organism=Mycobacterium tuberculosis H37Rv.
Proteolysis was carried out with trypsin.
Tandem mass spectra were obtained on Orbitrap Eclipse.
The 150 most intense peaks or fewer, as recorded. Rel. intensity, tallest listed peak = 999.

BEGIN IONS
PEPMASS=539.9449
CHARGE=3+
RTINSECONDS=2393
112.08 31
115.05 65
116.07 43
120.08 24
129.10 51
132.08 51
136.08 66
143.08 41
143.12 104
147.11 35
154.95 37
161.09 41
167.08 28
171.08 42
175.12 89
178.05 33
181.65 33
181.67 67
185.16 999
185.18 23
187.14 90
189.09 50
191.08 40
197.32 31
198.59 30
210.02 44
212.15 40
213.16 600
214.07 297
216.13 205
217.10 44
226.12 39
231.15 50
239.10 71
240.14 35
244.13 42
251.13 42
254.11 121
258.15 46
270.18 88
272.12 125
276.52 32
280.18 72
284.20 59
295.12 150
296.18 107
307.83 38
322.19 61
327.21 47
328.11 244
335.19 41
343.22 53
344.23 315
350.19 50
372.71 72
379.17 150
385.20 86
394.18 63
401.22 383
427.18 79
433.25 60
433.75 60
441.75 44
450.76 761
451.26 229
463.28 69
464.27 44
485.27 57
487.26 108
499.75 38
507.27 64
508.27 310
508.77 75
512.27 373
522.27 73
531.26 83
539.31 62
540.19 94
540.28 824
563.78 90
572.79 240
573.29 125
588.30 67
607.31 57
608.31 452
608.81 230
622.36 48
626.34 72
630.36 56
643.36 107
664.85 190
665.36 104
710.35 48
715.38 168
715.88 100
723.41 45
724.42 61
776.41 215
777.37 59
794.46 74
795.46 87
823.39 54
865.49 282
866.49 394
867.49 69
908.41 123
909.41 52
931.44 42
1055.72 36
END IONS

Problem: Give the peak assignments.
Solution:
161.09,a2
171.08,b2-H2O
175.12,y1
189.09,b2
240.14,internal GVT-H2O
258.15,internal GVT
272.12,b3-H2O
322.19,y6^2
372.71,y7^2
441.75,y9-H2O^2
450.76,y9^2
451.26,y9^2+i
499.75,y10-NH3^2
508.27,y10^2
508.77,y10^2+i
563.78,y11-H2O^2
572.79,y11^2
573.29,y11^2+i
608.31,y12^2
608.81,y12^2+i
626.34,y6-NH3
643.36,y6
664.85,y13^2
665.36,y13^2+i
715.38,y14^2
715.88,y14^2+i

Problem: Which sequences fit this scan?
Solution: STTLAEN(deam)GVTPSAGRR [0.99]